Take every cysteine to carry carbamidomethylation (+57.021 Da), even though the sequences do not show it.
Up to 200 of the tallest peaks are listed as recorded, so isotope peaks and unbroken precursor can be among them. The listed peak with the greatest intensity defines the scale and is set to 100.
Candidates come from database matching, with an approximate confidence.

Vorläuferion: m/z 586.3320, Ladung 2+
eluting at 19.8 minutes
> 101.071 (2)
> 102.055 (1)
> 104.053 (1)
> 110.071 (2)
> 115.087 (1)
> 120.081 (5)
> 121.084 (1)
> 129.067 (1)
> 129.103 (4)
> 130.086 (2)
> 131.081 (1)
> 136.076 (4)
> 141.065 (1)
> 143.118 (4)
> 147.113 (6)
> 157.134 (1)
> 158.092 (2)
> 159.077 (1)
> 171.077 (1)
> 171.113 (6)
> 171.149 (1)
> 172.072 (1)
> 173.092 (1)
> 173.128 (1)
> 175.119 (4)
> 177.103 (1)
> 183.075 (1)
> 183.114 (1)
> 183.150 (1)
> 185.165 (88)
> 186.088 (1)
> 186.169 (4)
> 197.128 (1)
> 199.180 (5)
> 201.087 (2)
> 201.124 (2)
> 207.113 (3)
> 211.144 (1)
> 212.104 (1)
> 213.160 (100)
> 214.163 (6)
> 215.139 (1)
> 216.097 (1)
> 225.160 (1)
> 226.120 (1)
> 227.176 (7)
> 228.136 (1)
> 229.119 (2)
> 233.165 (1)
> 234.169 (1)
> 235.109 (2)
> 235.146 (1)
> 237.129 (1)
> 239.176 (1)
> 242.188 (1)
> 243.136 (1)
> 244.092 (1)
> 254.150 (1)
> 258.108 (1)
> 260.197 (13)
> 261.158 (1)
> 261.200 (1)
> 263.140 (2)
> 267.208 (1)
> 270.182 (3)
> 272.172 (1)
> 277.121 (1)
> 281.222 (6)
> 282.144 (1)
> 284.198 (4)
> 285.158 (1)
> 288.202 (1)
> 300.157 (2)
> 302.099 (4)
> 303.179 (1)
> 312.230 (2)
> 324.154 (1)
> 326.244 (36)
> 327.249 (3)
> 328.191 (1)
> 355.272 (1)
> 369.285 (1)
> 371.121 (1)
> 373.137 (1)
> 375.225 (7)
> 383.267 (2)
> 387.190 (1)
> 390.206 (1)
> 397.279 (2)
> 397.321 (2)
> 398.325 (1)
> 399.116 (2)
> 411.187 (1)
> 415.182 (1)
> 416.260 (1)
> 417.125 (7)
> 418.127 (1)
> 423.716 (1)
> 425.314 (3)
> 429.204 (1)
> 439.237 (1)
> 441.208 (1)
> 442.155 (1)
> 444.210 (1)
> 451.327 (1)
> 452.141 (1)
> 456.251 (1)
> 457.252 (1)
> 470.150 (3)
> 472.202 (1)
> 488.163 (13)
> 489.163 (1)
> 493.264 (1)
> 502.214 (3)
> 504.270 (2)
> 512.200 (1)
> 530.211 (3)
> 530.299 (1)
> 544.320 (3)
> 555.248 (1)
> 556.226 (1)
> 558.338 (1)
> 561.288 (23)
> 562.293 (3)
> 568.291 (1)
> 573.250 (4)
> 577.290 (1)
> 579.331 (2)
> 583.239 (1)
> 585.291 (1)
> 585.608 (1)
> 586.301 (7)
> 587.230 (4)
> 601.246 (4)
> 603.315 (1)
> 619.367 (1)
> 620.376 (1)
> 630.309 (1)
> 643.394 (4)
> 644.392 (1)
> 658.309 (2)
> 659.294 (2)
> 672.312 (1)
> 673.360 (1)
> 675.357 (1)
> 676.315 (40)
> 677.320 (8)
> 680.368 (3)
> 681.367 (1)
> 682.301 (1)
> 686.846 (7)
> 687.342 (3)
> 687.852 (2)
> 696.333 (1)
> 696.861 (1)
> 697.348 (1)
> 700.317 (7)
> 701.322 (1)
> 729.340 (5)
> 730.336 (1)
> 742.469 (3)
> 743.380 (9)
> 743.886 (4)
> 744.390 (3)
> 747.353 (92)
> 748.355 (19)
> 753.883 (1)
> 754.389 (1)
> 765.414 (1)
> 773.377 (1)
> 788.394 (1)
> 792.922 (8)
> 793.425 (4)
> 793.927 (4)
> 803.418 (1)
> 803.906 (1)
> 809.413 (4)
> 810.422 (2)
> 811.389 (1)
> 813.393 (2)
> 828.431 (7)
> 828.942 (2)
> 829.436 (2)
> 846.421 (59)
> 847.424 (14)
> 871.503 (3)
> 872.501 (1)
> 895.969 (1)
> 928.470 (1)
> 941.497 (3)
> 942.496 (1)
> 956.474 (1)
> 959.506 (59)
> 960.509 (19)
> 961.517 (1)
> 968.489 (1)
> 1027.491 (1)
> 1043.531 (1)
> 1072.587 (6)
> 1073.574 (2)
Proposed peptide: VLLVAN[Deamidated]GEDIK, 99%
Modifications: deamidation on N6 | Elemental formula: C52H90N12O18 | Monoisotopic mass: 1170.6496 Da | Intensity explained: 73% | Bonds covered: 10 of 10 | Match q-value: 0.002 | From protein: Large ribosomal subunit protein bL21 (rplU, Q9KUT0) | Location: 38-48 | Precursor neutral mass: 1170.649 Da | Order not fixed by the main ion series: none
Marked peaks: 147.11 y1 | 260.20 y2 | 375.23 y3 | 504.27 y4 | 561.29 y5 | 676.32 y6 | 747.35 y7 | 846.42 y8 | 423.72 y8++ | 959.51 y9 | 1072.59 y10 | 213.16 b2 | 326.24 b3 | 425.31 b4 | 129.10 y1-H2O | 130.09 y1-NH3 | 242.19 y2-H2O | 658.31 y6-H2O | 659.29 y6-NH3 | 729.34 y7-H2O | 941.50 y9-H2O | 185.17 a2 | 397.32 a4 | 143.12 internal-VA-CO | 171.11 internal-VA | 199.18 internal-LL-CO | 201.12 internal-DI-CO | 227.18 internal-LL | 229.12 internal-DI | 244.09 internal-AN[Deamidated]G | 284.20 internal-LVA | 302.10 internal-N[Deamidated]GE | 373.14 internal-AN[Deamidated]GE | 397.28 internal-LLVA | 415.18 internal-GEDI | 417.13 internal-N[Deamidated]GED | 102.06 immonium E | 186.17 a2 isotope | 214.16 b2 isotope | 261.20 y2 isotope | 327.25 b3 isotope | 398.33 a4 isotope | 418.13 internal-N[Deamidated]GED isotope | 562.29 y5 isotope | 677.32 y6 isotope | 748.36 y7 isotope | 847.42 y8 isotope | 942.50 y9-H2O isotope | 960.51 y9 isotope | 961.52 y9 2nd isotope

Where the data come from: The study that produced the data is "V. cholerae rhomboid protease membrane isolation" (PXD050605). Material from Vibrio cholerae O1 biovar El Tor str. N16961 was analysed. Sample conditions: strain: N16961; material: membrane fraction; fraction: gel band 10. Peptides were generated by digestion with trypsin. The instrument used was Orbitrap Fusion Lumos.